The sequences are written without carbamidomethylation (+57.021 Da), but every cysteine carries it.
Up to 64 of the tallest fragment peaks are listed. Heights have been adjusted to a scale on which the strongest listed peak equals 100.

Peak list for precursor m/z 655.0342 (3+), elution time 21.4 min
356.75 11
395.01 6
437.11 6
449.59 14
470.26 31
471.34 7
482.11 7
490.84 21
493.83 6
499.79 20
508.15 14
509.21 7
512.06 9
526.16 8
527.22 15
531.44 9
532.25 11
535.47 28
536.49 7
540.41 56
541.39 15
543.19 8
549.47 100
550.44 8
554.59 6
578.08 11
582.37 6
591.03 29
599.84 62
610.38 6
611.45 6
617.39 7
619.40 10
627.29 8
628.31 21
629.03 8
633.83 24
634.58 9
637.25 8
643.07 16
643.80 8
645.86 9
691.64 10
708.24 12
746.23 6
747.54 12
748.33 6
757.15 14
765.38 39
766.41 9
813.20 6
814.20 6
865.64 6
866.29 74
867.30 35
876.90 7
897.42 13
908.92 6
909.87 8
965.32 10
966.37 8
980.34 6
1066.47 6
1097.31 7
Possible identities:
#1 LGAKRADGQTVTGGSILYR	99%
PTMs: none; Chemical formula: C84H143N27O27; Calculated monoisotopic mass: 1962.0647 Da; Intensity explained: 58%; Cleavages seen: 9 of 18; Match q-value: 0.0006; From protein: Large ribosomal subunit protein bL27 (rpmA, A0A2T5IR69); Organism: Trichococcus patagoniensis; Measured neutral mass: 1962.081 Da
Interpreted peaks:
356.75 11 b7++
395.01 6 none
437.11 6 none
449.59 14 b9++
470.26 31 none
471.34 7 none
482.11 7 none
490.84 21 b10-H2O++
493.83 6 none
499.79 20 b10++
508.15 14 b5-H2O
509.21 7 none
512.06 9 none
526.16 8 b5
527.22 15 none
531.44 9 none
532.25 11 y15+++
535.47 28 none
536.49 7 none
540.41 56 b11-H2O++
541.39 15 none
543.19 8 none
549.47 100 b11++
550.44 8 none
554.59 6 none
578.08 11 none
582.37 6 none
591.03 29 none
599.84 62 b12++
610.38 6 none
611.45 6 none
617.39 7 none
619.40 10 b13-H2O++
627.29 8 none
628.31 21 b13++
629.03 8 none
633.83 24 none
634.58 9 none
637.25 8 none
643.07 16 none
643.80 8 none
645.86 9 none
691.64 10 none
708.24 12 y6
746.23 6 none
747.54 12 none
748.33 6 none
757.15 14 b16++
765.38 39 y7
766.41 9 y7 iso1
813.20 6 none
814.20 6 none
865.64 6 none
866.29 74 y8
867.30 35 y8 iso1
876.90 7 none
897.42 13 b9
908.92 6 none
909.87 8 none
965.32 10 y9
966.37 8 y9 iso1
980.34 6 none
1066.47 6 y10
1097.31 7 none

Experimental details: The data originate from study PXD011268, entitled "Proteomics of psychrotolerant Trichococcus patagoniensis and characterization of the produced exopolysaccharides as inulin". Sample: Trichococcus patagoniensis. Experimental condition: strain: DSM 18806T; material: cells; treatment: growth at 0 °C; extract: French press lysate, in-gel tryptic digest; fraction: gel slice d. Peptides were produced with trypsin as the protease. How were the spectra acquired? On LTQ Orbitrap, using CID. MS2 resolution: low (0.5 m/z tolerance).